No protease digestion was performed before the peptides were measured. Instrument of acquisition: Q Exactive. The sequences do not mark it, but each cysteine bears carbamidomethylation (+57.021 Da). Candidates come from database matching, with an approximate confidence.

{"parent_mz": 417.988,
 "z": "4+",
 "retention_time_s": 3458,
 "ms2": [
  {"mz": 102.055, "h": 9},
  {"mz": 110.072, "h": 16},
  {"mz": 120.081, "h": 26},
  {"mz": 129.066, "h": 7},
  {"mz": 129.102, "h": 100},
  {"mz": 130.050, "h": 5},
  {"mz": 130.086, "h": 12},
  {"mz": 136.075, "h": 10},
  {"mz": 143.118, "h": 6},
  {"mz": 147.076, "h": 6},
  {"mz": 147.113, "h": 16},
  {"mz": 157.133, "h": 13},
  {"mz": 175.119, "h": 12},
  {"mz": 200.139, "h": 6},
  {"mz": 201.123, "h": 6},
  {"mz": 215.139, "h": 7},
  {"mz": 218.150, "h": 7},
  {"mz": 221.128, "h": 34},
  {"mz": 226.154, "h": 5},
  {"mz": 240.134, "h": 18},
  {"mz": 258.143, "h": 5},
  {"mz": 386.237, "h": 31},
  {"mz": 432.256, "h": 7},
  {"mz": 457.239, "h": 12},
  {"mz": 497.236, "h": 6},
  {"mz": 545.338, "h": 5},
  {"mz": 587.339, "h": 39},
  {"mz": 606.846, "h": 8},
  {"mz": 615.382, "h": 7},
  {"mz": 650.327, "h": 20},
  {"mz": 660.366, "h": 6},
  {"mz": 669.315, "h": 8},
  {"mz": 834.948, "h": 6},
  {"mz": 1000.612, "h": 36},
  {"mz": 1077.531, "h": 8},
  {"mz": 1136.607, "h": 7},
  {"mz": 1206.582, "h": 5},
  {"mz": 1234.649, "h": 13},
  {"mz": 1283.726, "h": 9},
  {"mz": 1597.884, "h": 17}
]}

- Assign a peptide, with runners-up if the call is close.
  AGEKAPDTKEKKPAAK (firm)

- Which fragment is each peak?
  - 147.113: y(1)
- 218.150: y(2)
- 386.237: y(4)
- 1000.612: y(9)
- 606.846: y(11)++
- 1283.726: y(12)
- 1597.884: y(15)
- 129.066: b(2)
- 457.239: b(5)
- 669.315: b(7)
- 129.102: y(1)-H2O
- 130.086: y(1)-NH3
- 200.139: y(2)-H2O
- 201.123: y(2)-NH3
- 240.134: internal-PAA
- 102.055: imm. E

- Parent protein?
  Large ribosomal subunit protein eL6 (Rpl6, P47911), residues 2 to 17.

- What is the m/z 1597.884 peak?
  Assignment for m/z 1597.884: y(15), i.e. the last 15 residues (GEKAPDTKEKKPAAK), charge 1+.

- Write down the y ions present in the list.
  y1, y2, y4, y9, y11, y12 and y15.